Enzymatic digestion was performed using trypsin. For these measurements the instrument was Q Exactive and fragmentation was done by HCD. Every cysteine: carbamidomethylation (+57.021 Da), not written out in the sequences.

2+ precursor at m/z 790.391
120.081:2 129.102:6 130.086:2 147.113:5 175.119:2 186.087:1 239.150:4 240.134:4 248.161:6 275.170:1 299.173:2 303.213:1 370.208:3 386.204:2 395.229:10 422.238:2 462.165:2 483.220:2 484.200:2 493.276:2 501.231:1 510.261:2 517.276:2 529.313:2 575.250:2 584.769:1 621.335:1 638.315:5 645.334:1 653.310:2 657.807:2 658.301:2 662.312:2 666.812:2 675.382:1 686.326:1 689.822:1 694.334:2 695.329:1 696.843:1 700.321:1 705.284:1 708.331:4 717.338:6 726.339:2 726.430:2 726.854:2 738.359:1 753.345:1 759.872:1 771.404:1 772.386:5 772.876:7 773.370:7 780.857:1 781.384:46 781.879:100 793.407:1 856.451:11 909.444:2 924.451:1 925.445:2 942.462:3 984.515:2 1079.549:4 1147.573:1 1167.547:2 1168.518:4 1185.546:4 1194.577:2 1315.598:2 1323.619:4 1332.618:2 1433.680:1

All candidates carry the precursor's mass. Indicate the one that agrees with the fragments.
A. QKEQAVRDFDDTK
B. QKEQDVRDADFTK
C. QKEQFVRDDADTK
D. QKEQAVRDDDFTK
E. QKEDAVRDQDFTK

Answer: E, QKEDAVRDQDFTK. Matches among the b and y ions: 10 for A, 13 for B, 10 for C, 13 for D and 18 for E.

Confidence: 0.99
Fragment assignments: 147.113 is y1, 248.161 is y2, 395.229 is y3, 510.261 is y4, 638.315 is y5, 753.345 is y6, 909.444 is y7, 1079.549 is y9, 1194.577 is y10, 1323.619 is y11, 662.312 is y11++, 386.204 is b3, 501.231 is b4, 942.462 is b8, 1185.546 is b10, 1332.618 is b11, 666.812 is b11++, 717.338 is b12++, 129.102 is y1-H2O, 130.086 is y1-NH3, 653.310 is y11-H2O++, 239.150 is b2-H2O, 240.134 is b2-NH3, 483.220 is b4-H2O, 484.200 is b4-NH3, 924.451 is b8-H2O, 925.445 is b8-NH3, 1167.547 is b10-H2O, 1168.518 is b10-NH3, 584.769 is b10-NH3++, 1315.598 is b11-NH3, 657.807 is b11-H2O++, 658.301 is b11-NH3++, 708.331 is b12-H2O++, 781.384 is prec-H2O++, 781.879 is prec-NH3++, 120.081 is imm. F
Further peaks fit a co-eluting peptide: GETGSYQPETPEKR/2 at m/z 789.87, with 175.119 is y1, 303.213 is y2, 529.313 is y4, 856.451 is y7, 984.515 is y8, 1147.573 is y9